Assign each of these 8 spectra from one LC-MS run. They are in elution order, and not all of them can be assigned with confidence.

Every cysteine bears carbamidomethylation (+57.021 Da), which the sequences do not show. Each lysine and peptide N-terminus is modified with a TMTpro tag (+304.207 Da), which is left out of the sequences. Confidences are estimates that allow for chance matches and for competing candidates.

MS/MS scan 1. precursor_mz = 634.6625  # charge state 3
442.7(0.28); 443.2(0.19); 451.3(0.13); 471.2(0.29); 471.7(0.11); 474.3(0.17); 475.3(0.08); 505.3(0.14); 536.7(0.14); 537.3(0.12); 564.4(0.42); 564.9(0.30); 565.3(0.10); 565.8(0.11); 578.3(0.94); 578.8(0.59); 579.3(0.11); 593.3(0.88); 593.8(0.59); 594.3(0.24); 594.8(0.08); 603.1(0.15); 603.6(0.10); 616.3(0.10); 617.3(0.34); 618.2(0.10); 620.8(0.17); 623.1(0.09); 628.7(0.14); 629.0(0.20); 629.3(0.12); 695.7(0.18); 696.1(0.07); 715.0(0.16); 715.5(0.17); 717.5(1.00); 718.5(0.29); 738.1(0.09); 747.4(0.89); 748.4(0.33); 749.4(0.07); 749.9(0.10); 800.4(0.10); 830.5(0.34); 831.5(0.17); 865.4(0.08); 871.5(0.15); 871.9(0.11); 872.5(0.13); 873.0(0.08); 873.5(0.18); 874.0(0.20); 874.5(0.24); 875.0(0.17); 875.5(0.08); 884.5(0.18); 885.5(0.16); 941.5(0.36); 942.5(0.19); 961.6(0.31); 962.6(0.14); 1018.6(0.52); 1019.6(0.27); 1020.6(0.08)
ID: VTPN[Deamidated]LMGHLCGNQR [98%]
Modifications: deamidation on N4; Precursor error: +4.4 ppm; Backbone bonds with an ion: 9 of 13; Order not fixed by the main ion series: P3-N4, L9-C10, G11-N12, Q13-R14
Ions assigned:
442.7(0.28) <y7 2+>; 443.2(0.19) <?>; 451.3(0.13) <?>; 471.2(0.29) <y8 2+>; 471.7(0.11) <?>; 474.3(0.17) <y4>; 475.3(0.08) <?>; 505.3(0.14) <b2>; 536.7(0.14) <y9 2+>; 537.3(0.12) <?>; 564.4(0.42) <?>; 564.9(0.30) <?>; 565.3(0.10) <?>; 565.8(0.11) <?>; 578.3(0.94) <b8 2+>; 578.8(0.59) <?>; 579.3(0.11) <?>; 593.3(0.88) <y10 2+>; 593.8(0.59) <?>; 594.3(0.24) <?>; 594.8(0.08) <?>; 603.1(0.15) <?>; 603.6(0.10) <?>; 616.3(0.10) <y5-H2O>; 617.3(0.34) <y5-NH3>; 618.2(0.10) <y5-NH3 13C>; 620.8(0.17) <?>; 623.1(0.09) <?>; 628.7(0.14) <?>; 629.0(0.20) <parent-H2O 3+>; 629.3(0.12) <?>; 695.7(0.18) <?>; 696.1(0.07) <?>; 715.0(0.16) <b10 2+>; 715.5(0.17) <?>; 717.5(1.00) <b4>; 718.5(0.29) <b4 13C>; 738.1(0.09) <?>; 747.4(0.89) <y6>; 748.4(0.33) <y6 13C>; 749.4(0.07) <?>; 749.9(0.10) <y13 2+>; 800.4(0.10) <b12 2+>; 830.5(0.34) <b5>; 831.5(0.17) <b5 13C>; 865.4(0.08) <?>; 871.5(0.15) <?>; 871.9(0.11) <?>; 872.5(0.13) <?>; 873.0(0.08) <?>; 873.5(0.18) <?>; 874.0(0.20) <?>; 874.5(0.24) <?>; 875.0(0.17) <?>; 875.5(0.08) <?>; 884.5(0.18) <y7>; 885.5(0.16) <?>; 941.5(0.36) <y8>; 942.5(0.19) <y8 13C>; 961.6(0.31) <b6>; 962.6(0.14) <b6 13C>; 1018.6(0.52) <b7>; 1019.6(0.27) <b7 13C>; 1020.6(0.08) <?>

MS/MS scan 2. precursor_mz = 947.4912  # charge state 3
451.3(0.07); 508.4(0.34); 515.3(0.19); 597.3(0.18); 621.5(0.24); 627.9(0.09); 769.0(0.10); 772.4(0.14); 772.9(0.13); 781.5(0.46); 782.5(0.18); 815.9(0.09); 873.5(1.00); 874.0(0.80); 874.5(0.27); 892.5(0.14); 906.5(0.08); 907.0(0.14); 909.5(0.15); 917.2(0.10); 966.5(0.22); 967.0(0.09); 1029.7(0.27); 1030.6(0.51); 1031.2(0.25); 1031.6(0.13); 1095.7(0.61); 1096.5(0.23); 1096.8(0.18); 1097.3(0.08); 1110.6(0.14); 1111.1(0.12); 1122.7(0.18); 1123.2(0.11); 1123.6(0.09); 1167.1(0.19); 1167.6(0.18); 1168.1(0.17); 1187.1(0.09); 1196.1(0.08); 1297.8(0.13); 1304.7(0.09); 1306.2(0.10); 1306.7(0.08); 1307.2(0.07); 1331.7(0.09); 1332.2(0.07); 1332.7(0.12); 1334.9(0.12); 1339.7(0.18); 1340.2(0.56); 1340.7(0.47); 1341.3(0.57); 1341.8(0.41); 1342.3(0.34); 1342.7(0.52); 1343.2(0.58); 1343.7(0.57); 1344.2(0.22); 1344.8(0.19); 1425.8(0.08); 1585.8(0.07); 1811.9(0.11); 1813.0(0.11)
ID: YEKPQ[Deamidated]CQSDWQCLGK [55%]; else YEKPQCQ[Deamidated]SDWQCLGK [40%]
The doubt is over which residue is modified.
Ions assigned, taking the likeliest candidate:
451.3(0.07) <y1>; 508.4(0.34) <y2>; 515.3(0.19) <b3 2+>; 597.3(0.18) <b2>; 621.5(0.24) <y3>; 627.9(0.09) <?>; 769.0(0.10) <?>; 772.4(0.14) <b7 2+>; 772.9(0.13) <?>; 781.5(0.46) <y4>; 782.5(0.18) <y4 13C>; 815.9(0.09) <b8 2+>; 873.5(1.00) <b9 2+>; 874.0(0.80) <?>; 874.5(0.27) <?>; 892.5(0.14) <y5-NH3>; 906.5(0.08) <y12 2+>; 907.0(0.14) <?>; 909.5(0.15) <y5>; 917.2(0.10) <?>; 966.5(0.22) <b10 2+>; 967.0(0.09) <?>; 1029.7(0.27) <b3>; 1030.6(0.51) <b11 2+>; 1031.2(0.25) <?>; 1031.6(0.13) <?>; 1095.7(0.61) <y6>; 1096.5(0.23) <y6 13C>; 1096.8(0.18) <?>; 1097.3(0.08) <?>; 1110.6(0.14) <b12 2+>; 1111.1(0.12) <?>; 1122.7(0.18) <y13 2+>; 1123.2(0.11) <?>; 1123.6(0.09) <?>; 1167.1(0.19) <b13 2+>; 1167.6(0.18) <?>; 1168.1(0.17) <?>; 1187.1(0.09) <?>; 1196.1(0.08) <?>; 1297.8(0.13) <y8>; 1304.7(0.09) <?>; 1306.2(0.10) <?>; 1306.7(0.08) <?>; 1307.2(0.07) <?>; 1331.7(0.09) <?>; 1332.2(0.07) <?>; 1332.7(0.12) <?>; 1334.9(0.12) <?>; 1339.7(0.18) <?>; 1340.2(0.56) <?>; 1340.7(0.47) <?>; 1341.3(0.57) <?>; 1341.8(0.41) <?>; 1342.3(0.34) <?>; 1342.7(0.52) <?>; 1343.2(0.58) <?>; 1343.7(0.57) <?>; 1344.2(0.22) <?>; 1344.8(0.19) <?>; 1425.8(0.08) <y9>; 1585.8(0.07) <y10>; 1811.9(0.11) <y12>; 1813.0(0.11) <y12 13C>

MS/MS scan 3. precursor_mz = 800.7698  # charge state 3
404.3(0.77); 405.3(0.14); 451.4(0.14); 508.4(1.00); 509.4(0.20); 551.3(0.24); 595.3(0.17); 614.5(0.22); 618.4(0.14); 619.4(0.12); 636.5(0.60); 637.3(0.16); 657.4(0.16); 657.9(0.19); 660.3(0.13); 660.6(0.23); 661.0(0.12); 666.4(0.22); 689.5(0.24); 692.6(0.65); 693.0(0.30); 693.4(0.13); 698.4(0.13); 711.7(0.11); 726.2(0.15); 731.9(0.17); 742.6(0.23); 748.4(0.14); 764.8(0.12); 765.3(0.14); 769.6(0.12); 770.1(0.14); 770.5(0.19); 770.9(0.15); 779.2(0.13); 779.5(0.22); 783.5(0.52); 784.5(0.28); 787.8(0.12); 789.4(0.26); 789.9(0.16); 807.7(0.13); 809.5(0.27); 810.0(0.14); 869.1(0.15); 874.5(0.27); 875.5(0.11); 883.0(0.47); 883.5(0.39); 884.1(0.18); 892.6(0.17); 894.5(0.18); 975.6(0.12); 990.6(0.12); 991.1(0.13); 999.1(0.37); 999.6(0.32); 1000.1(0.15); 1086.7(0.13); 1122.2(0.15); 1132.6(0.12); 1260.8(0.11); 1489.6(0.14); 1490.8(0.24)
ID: VPLQQN[Deamidated]FQDNQFQGK [55%]; else VPLQQ[Deamidated]NFQDNQFQGK [30%]; else VPLQQNFQ[Deamidated]DNQFQGK [5%]
The doubt is over which residue is modified.
Ions assigned, taking the likeliest candidate:
404.3(0.77) <b1>; 405.3(0.14) <b1 13C>; 451.4(0.14) <y1>; 508.4(1.00) <y2>; 509.4(0.20) <y2 13C>; 551.3(0.24) <?>; 595.3(0.17) <?>; 614.5(0.22) <b3>; 618.4(0.14) <y3-H2O>; 619.4(0.12) <?>; 636.5(0.60) <y3>; 637.3(0.16) <y3 13C>; 657.4(0.16) <?>; 657.9(0.19) <?>; 660.3(0.13) <?>; 660.6(0.23) <?>; 661.0(0.12) <?>; 666.4(0.22) <?>; 689.5(0.24) <?>; 692.6(0.65) <?>; 693.0(0.30) <?>; 693.4(0.13) <?>; 698.4(0.13) <?>; 711.7(0.11) <?>; 726.2(0.15) <?>; 731.9(0.17) <?>; 742.6(0.23) <b4>; 748.4(0.14) <?>; 764.8(0.12) <?>; 765.3(0.14) <?>; 769.6(0.12) <?>; 770.1(0.14) <?>; 770.5(0.19) <?>; 770.9(0.15) <?>; 779.2(0.13) <?>; 779.5(0.22) <?>; 783.5(0.52) <y4>; 784.5(0.28) <y4 13C>; 787.8(0.12) <?>; 789.4(0.26) <?>; 789.9(0.16) <?>; 807.7(0.13) <?>; 809.5(0.27) <b11 2+>; 810.0(0.14) <?>; 869.1(0.15) <?>; 874.5(0.27) <?>; 875.5(0.11) <?>; 883.0(0.47) <b12 2+>; 883.5(0.39) <?>; 884.1(0.18) <?>; 892.6(0.17) <?>; 894.5(0.18) <?>; 975.6(0.12) <b14 2+>; 990.6(0.12) <?>; 991.1(0.13) <?>; 999.1(0.37) <y14 2+>; 999.6(0.32) <?>; 1000.1(0.15) <?>; 1086.7(0.13) <?>; 1122.2(0.15) <?>; 1132.6(0.12) <b7>; 1260.8(0.11) <b8>; 1489.6(0.14) <?>; 1490.8(0.24) <?>

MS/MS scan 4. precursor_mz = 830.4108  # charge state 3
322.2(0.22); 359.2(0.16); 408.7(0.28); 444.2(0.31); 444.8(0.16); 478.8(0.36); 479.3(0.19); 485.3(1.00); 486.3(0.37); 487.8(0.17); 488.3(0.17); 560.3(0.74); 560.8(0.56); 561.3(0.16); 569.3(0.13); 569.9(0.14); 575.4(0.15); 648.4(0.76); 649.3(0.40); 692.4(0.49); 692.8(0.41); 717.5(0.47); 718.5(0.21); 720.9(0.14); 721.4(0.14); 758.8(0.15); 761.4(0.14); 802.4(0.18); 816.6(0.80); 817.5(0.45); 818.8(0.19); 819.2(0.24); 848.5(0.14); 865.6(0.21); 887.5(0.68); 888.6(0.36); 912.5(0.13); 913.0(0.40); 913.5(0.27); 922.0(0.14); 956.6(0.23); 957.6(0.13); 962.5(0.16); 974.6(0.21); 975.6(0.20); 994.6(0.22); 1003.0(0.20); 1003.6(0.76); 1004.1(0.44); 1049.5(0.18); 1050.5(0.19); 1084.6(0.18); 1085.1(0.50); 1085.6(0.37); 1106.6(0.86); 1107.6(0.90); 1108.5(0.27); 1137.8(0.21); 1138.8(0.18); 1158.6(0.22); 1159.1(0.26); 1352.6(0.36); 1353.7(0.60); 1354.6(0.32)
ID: AAQAAVASYN[Deamidated]MGSNSLYYFR [95%]
Modifications: deamidation on N10; Precursor error: +3.5 ppm; Backbone bonds with an ion: 14 of 19; Order not fixed by the main ion series: A1-Q3, N10-M11, F19-R20
Ions assigned:
322.2(0.22) <y2>; 359.2(0.16) <?>; 408.7(0.28) <?>; 444.2(0.31) <?>; 444.8(0.16) <?>; 478.8(0.36) <?>; 479.3(0.19) <?>; 485.3(1.00) <y3>; 486.3(0.37) <y3 13C>; 487.8(0.17) <b8 2+>; 488.3(0.17) <?>; 560.3(0.74) <?>; 560.8(0.56) <?>; 561.3(0.16) <?>; 569.3(0.13) <?>; 569.9(0.14) <?>; 575.4(0.15) <b3>; 648.4(0.76) <y4>; 649.3(0.40) <y4 13C>; 692.4(0.49) <b11 2+>; 692.8(0.41) <?>; 717.5(0.47) <b5>; 718.5(0.21) <b5 13C>; 720.9(0.14) <b12 2+>; 721.4(0.14) <?>; 758.8(0.15) <?>; 761.4(0.14) <y5>; 802.4(0.18) <?>; 816.6(0.80) <b6>; 817.5(0.45) <b6 13C>; 818.8(0.19) <?>; 819.2(0.24) <?>; 848.5(0.14) <y6>; 865.6(0.21) <?>; 887.5(0.68) <b7>; 888.6(0.36) <b7 13C>; 912.5(0.13) <b16-H2O 2+>; 913.0(0.40) <?>; 913.5(0.27) <?>; 922.0(0.14) <?>; 956.6(0.23) <b8-H2O>; 957.6(0.13) <?>; 962.5(0.16) <y7>; 974.6(0.21) <b8>; 975.6(0.20) <?>; 994.6(0.22) <?>; 1003.0(0.20) <b17 2+>; 1003.6(0.76) <?>; 1004.1(0.44) <?>; 1049.5(0.18) <y8>; 1050.5(0.19) <?>; 1084.6(0.18) <b18 2+>; 1085.1(0.50) <?>; 1085.6(0.37) <?>; 1106.6(0.86) <y9>; 1107.6(0.90) <?>; 1108.5(0.27) <?>; 1137.8(0.21) <b9>; 1138.8(0.18) <b9 13C>; 1158.6(0.22) <?>; 1159.1(0.26) <?>; 1352.6(0.36) <y11>; 1353.7(0.60) <?>; 1354.6(0.32) <?>

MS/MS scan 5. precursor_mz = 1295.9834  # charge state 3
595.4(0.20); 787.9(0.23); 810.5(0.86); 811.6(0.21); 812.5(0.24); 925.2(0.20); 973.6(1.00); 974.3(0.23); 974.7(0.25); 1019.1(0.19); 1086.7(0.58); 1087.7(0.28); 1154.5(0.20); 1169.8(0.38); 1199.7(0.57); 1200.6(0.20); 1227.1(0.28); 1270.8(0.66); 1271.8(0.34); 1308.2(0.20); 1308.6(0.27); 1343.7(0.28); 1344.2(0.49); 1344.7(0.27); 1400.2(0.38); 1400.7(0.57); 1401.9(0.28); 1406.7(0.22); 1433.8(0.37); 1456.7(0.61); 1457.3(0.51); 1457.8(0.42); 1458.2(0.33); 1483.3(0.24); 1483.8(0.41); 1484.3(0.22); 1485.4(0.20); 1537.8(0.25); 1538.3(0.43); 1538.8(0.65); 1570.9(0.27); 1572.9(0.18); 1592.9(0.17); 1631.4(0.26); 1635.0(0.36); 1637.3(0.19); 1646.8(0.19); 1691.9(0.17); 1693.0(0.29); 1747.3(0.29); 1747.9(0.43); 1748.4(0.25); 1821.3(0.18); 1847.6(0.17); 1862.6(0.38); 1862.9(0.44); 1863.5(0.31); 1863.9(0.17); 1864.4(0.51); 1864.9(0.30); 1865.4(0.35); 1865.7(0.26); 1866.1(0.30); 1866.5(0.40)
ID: SPHWGSTYSVSVVETDYDHYALLYSQGSK with an M+1 precursor [90%]
Modifications: only the fixed ones; Backbone bonds with an ion: 14 of 28; Order not fixed by the main ion series: P2-W4, G5-V10, S11-V12, E14-D16, Y17-D18, S25-Q26, G27-K29
Ions assigned:
595.4(0.20) <y3>; 787.9(0.23) <?>; 810.5(0.86) <y5>; 811.6(0.21) <y5 13C>; 812.5(0.24) <b4>; 925.2(0.20) <y13 2+>; 973.6(1.00) <y6>; 974.3(0.23) <?>; 974.7(0.25) <?>; 1019.1(0.19) <b16 2+>; 1086.7(0.58) <y7>; 1087.7(0.28) <y7 13C>; 1154.5(0.20) <?>; 1169.8(0.38) <?>; 1199.7(0.57) <y8>; 1200.6(0.20) <y8 13C>; 1227.1(0.28) <b19 2+>; 1270.8(0.66) <y9>; 1271.8(0.34) <y9 13C>; 1308.2(0.20) <b20 2+>; 1308.6(0.27) <?>; 1343.7(0.28) <b21 2+>; 1344.2(0.49) <?>; 1344.7(0.27) <?>; 1400.2(0.38) <b22 2+>; 1400.7(0.57) <?>; 1401.9(0.28) <?>; 1406.7(0.22) <b10>; 1433.8(0.37) <y10>; 1456.7(0.61) <b23 2+>; 1457.3(0.51) <?>; 1457.8(0.42) <?>; 1458.2(0.33) <?>; 1483.3(0.24) <?>; 1483.8(0.41) <?>; 1484.3(0.22) <?>; 1485.4(0.20) <?>; 1537.8(0.25) <?>; 1538.3(0.43) <b24 2+>; 1538.8(0.65) <?>; 1570.9(0.27) <y11>; 1572.9(0.18) <b25-H2O 2+>; 1592.9(0.17) <b12>; 1631.4(0.26) <?>; 1635.0(0.36) <?>; 1637.3(0.19) <?>; 1646.8(0.19) <?>; 1691.9(0.17) <b13>; 1693.0(0.29) <?>; 1747.3(0.29) <y28 2+>; 1747.9(0.43) <?>; 1748.4(0.25) <?>; 1821.3(0.18) <?>; 1847.6(0.17) <?>; 1862.6(0.38) <?>; 1862.9(0.44) <?>; 1863.5(0.31) <?>; 1863.9(0.17) <?>; 1864.4(0.51) <?>; 1864.9(0.30) <?>; 1865.4(0.35) <?>; 1865.7(0.26) <?>; 1866.1(0.30) <?>; 1866.5(0.40) <?>

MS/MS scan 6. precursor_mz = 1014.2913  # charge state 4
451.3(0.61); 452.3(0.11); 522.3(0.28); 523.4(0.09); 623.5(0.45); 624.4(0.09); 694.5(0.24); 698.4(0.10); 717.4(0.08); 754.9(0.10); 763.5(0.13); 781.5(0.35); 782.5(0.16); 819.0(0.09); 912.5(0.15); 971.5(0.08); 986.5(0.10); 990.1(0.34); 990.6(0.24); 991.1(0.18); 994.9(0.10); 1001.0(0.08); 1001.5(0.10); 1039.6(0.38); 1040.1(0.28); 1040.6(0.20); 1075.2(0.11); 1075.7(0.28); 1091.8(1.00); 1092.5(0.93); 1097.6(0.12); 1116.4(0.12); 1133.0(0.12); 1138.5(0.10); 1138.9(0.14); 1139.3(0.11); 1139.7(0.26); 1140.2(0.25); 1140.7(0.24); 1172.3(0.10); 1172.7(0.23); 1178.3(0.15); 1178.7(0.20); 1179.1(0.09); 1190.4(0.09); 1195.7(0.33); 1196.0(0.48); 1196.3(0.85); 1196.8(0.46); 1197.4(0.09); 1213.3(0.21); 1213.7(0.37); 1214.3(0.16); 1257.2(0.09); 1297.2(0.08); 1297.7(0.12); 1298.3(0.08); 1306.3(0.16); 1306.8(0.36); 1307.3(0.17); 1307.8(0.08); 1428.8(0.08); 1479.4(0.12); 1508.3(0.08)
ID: KDPEGLFLQDNIVAEFSVDETGQMSATAK with an M+1 precursor [65%]; else KDPEGLFLQDN[Deamidated]IVAEFSVDETGQMSATAK [20%]
Ions assigned, taking the likeliest candidate:
451.3(0.61) <y1>; 452.3(0.11) <y1 13C>; 522.3(0.28) <y2>; 523.4(0.09) <y2 13C>; 623.5(0.45) <y3>; 624.4(0.09) <y3 13C>; 694.5(0.24) <y4>; 698.4(0.10) <b7 2+>; 717.4(0.08) <?>; 754.9(0.10) <b8 2+>; 763.5(0.13) <y5-H2O>; 781.5(0.35) <y5>; 782.5(0.16) <y5 13C>; 819.0(0.09) <b9 2+>; 912.5(0.15) <y6>; 971.5(0.08) <?>; 986.5(0.10) <?>; 990.1(0.34) <b12 2+>; 990.6(0.24) <?>; 991.1(0.18) <?>; 994.9(0.10) <?>; 1001.0(0.08) <?>; 1001.5(0.10) <?>; 1039.6(0.38) <b13 2+>; 1040.1(0.28) <?>; 1040.6(0.20) <?>; 1075.2(0.11) <b14 2+>; 1075.7(0.28) <?>; 1091.8(1.00) <?>; 1092.5(0.93) <?>; 1097.6(0.12) <y8>; 1116.4(0.12) <?>; 1133.0(0.12) <?>; 1138.5(0.10) <?>; 1138.9(0.14) <?>; 1139.3(0.11) <?>; 1139.7(0.26) <b15 2+>; 1140.2(0.25) <?>; 1140.7(0.24) <?>; 1172.3(0.10) <?>; 1172.7(0.23) <?>; 1178.3(0.15) <?>; 1178.7(0.20) <?>; 1179.1(0.09) <?>; 1190.4(0.09) <?>; 1195.7(0.33) <?>; 1196.0(0.48) <?>; 1196.3(0.85) <?>; 1196.8(0.46) <?>; 1197.4(0.09) <?>; 1213.3(0.21) <b16 2+>; 1213.7(0.37) <?>; 1214.3(0.16) <?>; 1257.2(0.09) <b17 2+>; 1297.2(0.08) <b18-H2O 2+>; 1297.7(0.12) <?>; 1298.3(0.08) <?>; 1306.3(0.16) <b18 2+>; 1306.8(0.36) <?>; 1307.3(0.17) <?>; 1307.8(0.08) <?>; 1428.8(0.08) <?>; 1479.4(0.12) <?>; 1508.3(0.08) <?>

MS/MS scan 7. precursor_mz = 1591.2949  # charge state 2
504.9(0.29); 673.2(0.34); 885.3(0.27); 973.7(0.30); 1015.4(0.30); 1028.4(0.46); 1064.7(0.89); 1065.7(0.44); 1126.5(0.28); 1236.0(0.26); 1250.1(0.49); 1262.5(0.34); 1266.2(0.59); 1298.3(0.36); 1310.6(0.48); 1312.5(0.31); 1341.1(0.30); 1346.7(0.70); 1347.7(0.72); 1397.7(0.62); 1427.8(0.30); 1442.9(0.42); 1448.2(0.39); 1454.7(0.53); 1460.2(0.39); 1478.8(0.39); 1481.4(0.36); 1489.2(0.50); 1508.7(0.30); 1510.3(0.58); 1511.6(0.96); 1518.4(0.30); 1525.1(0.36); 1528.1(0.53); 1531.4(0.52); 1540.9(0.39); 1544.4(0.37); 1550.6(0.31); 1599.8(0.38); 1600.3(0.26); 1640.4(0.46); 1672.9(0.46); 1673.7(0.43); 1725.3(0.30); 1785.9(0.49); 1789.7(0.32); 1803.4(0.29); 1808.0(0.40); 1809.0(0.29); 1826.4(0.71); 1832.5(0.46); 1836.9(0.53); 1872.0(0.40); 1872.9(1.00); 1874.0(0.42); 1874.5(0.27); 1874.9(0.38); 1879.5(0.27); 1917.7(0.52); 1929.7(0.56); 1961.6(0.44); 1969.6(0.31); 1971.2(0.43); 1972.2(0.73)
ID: EIMASEVFVSFQ[Deamidated]YPEFSVELPNTGR [45%]; else EIMASEVFVSFQYPEFSVELPN[Deamidated]TGR [35%]
The doubt is over which residue is modified.
Ions assigned, taking the likeliest candidate:
504.9(0.29) <?>; 673.2(0.34) <?>; 885.3(0.27) <y8>; 973.7(0.30) <?>; 1015.4(0.30) <?>; 1028.4(0.46) <?>; 1064.7(0.89) <b7>; 1065.7(0.44) <b7 13C>; 1126.5(0.28) <?>; 1236.0(0.26) <?>; 1250.1(0.49) <?>; 1262.5(0.34) <?>; 1266.2(0.59) <?>; 1298.3(0.36) <?>; 1310.6(0.48) <b9>; 1312.5(0.31) <?>; 1341.1(0.30) <?>; 1346.7(0.70) <?>; 1347.7(0.72) <?>; 1397.7(0.62) <b10>; 1427.8(0.30) <?>; 1442.9(0.42) <?>; 1448.2(0.39) <?>; 1454.7(0.53) <?>; 1460.2(0.39) <?>; 1478.8(0.39) <?>; 1481.4(0.36) <?>; 1489.2(0.50) <?>; 1508.7(0.30) <y13>; 1510.3(0.58) <?>; 1511.6(0.96) <?>; 1518.4(0.30) <?>; 1525.1(0.36) <?>; 1528.1(0.53) <?>; 1531.4(0.52) <?>; 1540.9(0.39) <?>; 1544.4(0.37) <?>; 1550.6(0.31) <?>; 1599.8(0.38) <?>; 1600.3(0.26) <?>; 1640.4(0.46) <?>; 1672.9(0.46) <?>; 1673.7(0.43) <?>; 1725.3(0.30) <?>; 1785.9(0.49) <?>; 1789.7(0.32) <?>; 1803.4(0.29) <?>; 1808.0(0.40) <?>; 1809.0(0.29) <?>; 1826.4(0.71) <?>; 1832.5(0.46) <?>; 1836.9(0.53) <b13>; 1872.0(0.40) <y16>; 1872.9(1.00) <?>; 1874.0(0.42) <?>; 1874.5(0.27) <?>; 1874.9(0.38) <?>; 1879.5(0.27) <?>; 1917.7(0.52) <?>; 1929.7(0.56) <?>; 1961.6(0.44) <?>; 1969.6(0.31) <?>; 1971.2(0.43) <y17>; 1972.2(0.73) <?>

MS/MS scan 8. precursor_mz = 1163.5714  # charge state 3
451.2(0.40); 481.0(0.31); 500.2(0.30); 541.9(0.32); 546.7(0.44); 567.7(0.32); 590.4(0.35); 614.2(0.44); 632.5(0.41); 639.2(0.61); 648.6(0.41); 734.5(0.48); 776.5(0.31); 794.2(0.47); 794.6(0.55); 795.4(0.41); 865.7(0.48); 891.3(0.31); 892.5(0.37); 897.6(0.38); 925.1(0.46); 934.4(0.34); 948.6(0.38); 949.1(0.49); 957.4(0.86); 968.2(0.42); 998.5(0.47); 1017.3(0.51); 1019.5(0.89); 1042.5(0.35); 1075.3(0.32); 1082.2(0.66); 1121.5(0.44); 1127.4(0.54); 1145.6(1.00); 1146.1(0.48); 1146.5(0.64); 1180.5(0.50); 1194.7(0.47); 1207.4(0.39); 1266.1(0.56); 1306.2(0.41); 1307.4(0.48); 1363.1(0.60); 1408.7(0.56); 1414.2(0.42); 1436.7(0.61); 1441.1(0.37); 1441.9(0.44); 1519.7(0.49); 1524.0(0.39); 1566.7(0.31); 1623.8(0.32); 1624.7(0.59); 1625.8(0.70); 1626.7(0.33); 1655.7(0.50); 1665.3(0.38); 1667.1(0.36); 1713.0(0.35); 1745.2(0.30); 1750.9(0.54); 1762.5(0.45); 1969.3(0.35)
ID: ESSWPQGFGQLTQLGMEQHYELGEYIR with an M+1 precursor [80%]
Ions assigned:
451.2(0.40) <y3>; 481.0(0.31) <?>; 500.2(0.30) <?>; 541.9(0.32) <?>; 546.7(0.44) <?>; 567.7(0.32) <?>; 590.4(0.35) <?>; 614.2(0.44) <?>; 632.5(0.41) <?>; 639.2(0.61) <?>; 648.6(0.41) <?>; 734.5(0.48) <?>; 776.5(0.31) <?>; 794.2(0.47) <b4>; 794.6(0.55) <?>; 795.4(0.41) <?>; 865.7(0.48) <?>; 891.3(0.31) <b5>; 892.5(0.37) <?>; 897.6(0.38) <?>; 925.1(0.46) <?>; 934.4(0.34) <?>; 948.6(0.38) <?>; 949.1(0.49) <?>; 957.4(0.86) <?>; 968.2(0.42) <?>; 998.5(0.47) <?>; 1017.3(0.51) <?>; 1019.5(0.89) <b6>; 1042.5(0.35) <y8>; 1075.3(0.32) <?>; 1082.2(0.66) <b17-H2O 2+>; 1121.5(0.44) <?>; 1127.4(0.54) <?>; 1145.6(1.00) <?>; 1146.1(0.48) <?>; 1146.5(0.64) <?>; 1180.5(0.50) <?>; 1194.7(0.47) <?>; 1207.4(0.39) <?>; 1266.1(0.56) <?>; 1306.2(0.41) <?>; 1307.4(0.48) <y10>; 1363.1(0.60) <?>; 1408.7(0.56) <b10>; 1414.2(0.42) <?>; 1436.7(0.61) <y11>; 1441.1(0.37) <y24 2+>; 1441.9(0.44) <?>; 1519.7(0.49) <b24 2+>; 1524.0(0.39) <?>; 1566.7(0.31) <?>; 1623.8(0.32) <?>; 1624.7(0.59) <y13>; 1625.8(0.70) <y13 13C>; 1626.7(0.33) <?>; 1655.7(0.50) <?>; 1665.3(0.38) <?>; 1667.1(0.36) <?>; 1713.0(0.35) <?>; 1745.2(0.30) <?>; 1750.9(0.54) <b13>; 1762.5(0.45) <?>; 1969.3(0.35) <?>

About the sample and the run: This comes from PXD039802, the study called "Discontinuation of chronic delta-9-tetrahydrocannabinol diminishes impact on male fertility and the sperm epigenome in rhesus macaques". The sample was sourced from Macaca mulatta. The sample: run type: fraction series; material: seminal fluid; mixed conditions: pre-THC, moderate THC, heavy THC and post-discontinuation samples plus pooled reference. Digestion protease: trypsin. Measurements were performed with Orbitrap Fusion as the instrument. The fragment scans are low resolution (about ±0.5 m/z).